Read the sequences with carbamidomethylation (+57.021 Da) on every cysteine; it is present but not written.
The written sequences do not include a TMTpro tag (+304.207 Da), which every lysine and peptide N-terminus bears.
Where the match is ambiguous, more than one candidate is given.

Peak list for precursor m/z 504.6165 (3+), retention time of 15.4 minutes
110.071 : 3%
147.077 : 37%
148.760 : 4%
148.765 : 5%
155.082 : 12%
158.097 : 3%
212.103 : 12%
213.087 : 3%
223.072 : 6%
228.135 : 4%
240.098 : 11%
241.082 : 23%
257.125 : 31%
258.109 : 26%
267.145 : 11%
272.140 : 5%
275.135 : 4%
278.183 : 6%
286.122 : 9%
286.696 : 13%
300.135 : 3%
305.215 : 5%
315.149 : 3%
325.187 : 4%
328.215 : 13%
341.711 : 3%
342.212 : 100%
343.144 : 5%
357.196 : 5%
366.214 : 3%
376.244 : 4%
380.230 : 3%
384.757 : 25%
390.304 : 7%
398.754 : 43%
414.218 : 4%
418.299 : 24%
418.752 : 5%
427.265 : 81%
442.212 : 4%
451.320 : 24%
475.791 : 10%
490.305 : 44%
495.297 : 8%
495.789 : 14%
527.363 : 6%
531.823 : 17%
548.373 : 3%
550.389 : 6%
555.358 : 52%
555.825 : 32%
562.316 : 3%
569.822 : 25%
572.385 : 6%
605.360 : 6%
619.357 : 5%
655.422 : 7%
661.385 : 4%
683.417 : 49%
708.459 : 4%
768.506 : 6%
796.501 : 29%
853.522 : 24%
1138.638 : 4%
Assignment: IHQIGPGMVQQ (very high)
PTMs: only the fixed ones | Elemental formula: C60[13C]7H111N17[15N]2O18S | Mass error: +1.7 ppm | Cleavages seen: 9 of 10 | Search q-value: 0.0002 | Peptide ends: one end was not made by the enzyme | Order not fixed by the main ion series: G7-M8
Annotated peaks: 110.07 H immonium; 147.08 y(1); 155.08 internal-GP; 212.10 internal-GPG; 228.14 internal-VQ; 257.13 y(2)-H2O; 258.11 y(2)-NH3; 275.14 y(2); 278.18 b(2)^2; 286.12 internal-PGM; 305.22 tag ion; 325.19 internal-IGPG; 342.21 b(3)^2; 343.14 internal-GPGM; 390.30 a(1); 398.75 b(4)^2; 418.30 b(1); 418.75 b(5)-NH3^2; 427.27 b(5)^2; 475.79 b(6)^2; 495.30 b(7)-H2O^2; 495.79 b(7)-NH3^2; 527.36 a(2); 555.36 b(2); 569.82 b(8)^2; 619.36 b(9)^2; 655.42 a(3); 683.42 b(3); 768.51 a(4); 796.50 b(4); 853.52 b(5); 1138.64 b(8)

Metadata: Material from Mus musculus was analysed. The study develops a luminescence-based high-throughput assay for GLUT4 translocation and identifies a small-molecule insulin sensitizer that acts through Unc119 proteins, independently of PPAR. Proteomics samples were TMTpro 16-plex labelled, pooled and fractionated, so each run holds a mix of conditions. Reduction, alkylation, SP3 cleanup, trypsin/Lys-C digestion, TMTpro-16plex labelling, pooling, basic pH reverse-phase fractionation (24 fractions, 12 analysed), stage-tip desalting, LC-MS/MS on Orbitrap Eclipse. The enzyme used for digestion was trypsin. Peptides were fragmented with HCD and the spectra were recorded on Orbitrap Eclipse.